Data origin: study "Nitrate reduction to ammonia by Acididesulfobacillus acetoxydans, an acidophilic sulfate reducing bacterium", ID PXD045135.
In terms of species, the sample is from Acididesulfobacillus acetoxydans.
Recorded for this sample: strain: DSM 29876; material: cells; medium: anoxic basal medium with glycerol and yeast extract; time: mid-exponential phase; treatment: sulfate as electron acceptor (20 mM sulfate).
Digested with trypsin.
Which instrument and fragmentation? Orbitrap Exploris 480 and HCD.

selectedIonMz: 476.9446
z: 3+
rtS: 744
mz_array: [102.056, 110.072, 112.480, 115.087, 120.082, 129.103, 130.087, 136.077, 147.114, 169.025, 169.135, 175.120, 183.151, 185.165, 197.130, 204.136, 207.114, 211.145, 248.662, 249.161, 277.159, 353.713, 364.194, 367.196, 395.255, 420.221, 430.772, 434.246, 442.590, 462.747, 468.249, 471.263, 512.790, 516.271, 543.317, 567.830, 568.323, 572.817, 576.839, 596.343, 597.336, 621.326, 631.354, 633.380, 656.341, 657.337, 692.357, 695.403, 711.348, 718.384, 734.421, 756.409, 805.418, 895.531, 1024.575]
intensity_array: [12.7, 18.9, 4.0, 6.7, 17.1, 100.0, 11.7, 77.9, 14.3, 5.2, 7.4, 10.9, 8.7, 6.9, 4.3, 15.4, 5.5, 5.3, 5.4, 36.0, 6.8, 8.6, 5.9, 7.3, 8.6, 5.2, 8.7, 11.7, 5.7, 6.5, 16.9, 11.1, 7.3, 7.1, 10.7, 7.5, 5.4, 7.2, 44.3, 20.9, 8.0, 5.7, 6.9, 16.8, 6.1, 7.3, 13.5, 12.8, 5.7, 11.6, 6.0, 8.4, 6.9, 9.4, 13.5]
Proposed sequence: YLKESIVKTYGK
Est. probability: 99%
Formula: C67H109N15O19; Theoretical neutral mass: 1427.8024 Da; Explained intensity: 60%; Bond coverage: 11 of 11; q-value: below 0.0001; Source protein: Pyruvate:ferredoxin oxidoreductase (DEACI_1060, A0A8S0XVN2); Position in protein: 580-591; Residues the ladder does not order: none
Ion assignments:
102.06,imm. E
129.10,y1-18
130.09,y1-17
136.08,imm. Y
147.11,y1
204.14,y2
249.16,a2
277.16,b2
367.20,y3
468.25,y4
512.79,y9^2+
567.83,y10-18^2+
568.32,y10-17^2+
576.84,y10^2+
596.34,y5
621.33,b5
633.38,y11^2+
734.42,b6
895.53,y8
1024.58,y9